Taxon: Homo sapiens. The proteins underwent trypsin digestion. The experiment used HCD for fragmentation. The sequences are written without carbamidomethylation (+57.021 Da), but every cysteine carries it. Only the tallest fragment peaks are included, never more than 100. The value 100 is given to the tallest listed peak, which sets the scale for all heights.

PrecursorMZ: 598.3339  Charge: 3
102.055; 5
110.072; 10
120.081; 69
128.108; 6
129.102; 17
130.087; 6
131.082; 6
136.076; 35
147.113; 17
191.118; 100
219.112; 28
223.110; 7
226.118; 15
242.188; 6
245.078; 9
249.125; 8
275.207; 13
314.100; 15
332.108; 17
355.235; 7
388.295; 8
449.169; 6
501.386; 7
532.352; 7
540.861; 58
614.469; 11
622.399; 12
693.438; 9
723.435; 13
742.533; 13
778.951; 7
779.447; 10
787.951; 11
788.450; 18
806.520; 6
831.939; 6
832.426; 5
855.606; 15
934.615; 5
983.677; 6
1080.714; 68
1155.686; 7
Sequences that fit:
  AFEDSYPQLQLIIKK, probability 99%
Modified residues: none | Elemental formula: C84H133N19O24 | Calculated monoisotopic mass: 1791.9771 Da | Precursor mass error: +1.6 ppm | Explained intensity: 85% | Backbone bonds with an ion: 12 of 14 | Protein match: VPS35 endosomal protein-sorting factor-like (VPS35L, Q7Z3J2) | Species: Homo sapiens | Neutral mass: 1791.980 Da
What each peak is:
191.118 a2
120.081 immonium F
1080.714 y9
540.861 y9^2
136.076 immonium Y
219.112 b2
788.450 y13^2 M+1
129.102 y1-H2O
147.113 y1
226.118 int PQ
855.606 y7
275.207 y2
742.533 y6
723.435 y12^2
622.399 y10^2
614.469 y5
787.951 y13^2
779.447 y13-NH3^2
245.078 int ED
693.438 int PQLQLI
388.295 y3
778.951 y13-H2O^2
532.352 y9-NH3^2
501.386 y4
355.235 int LQL
130.087 y1-NH3
983.677 y8
242.188 int IK
102.055 immonium E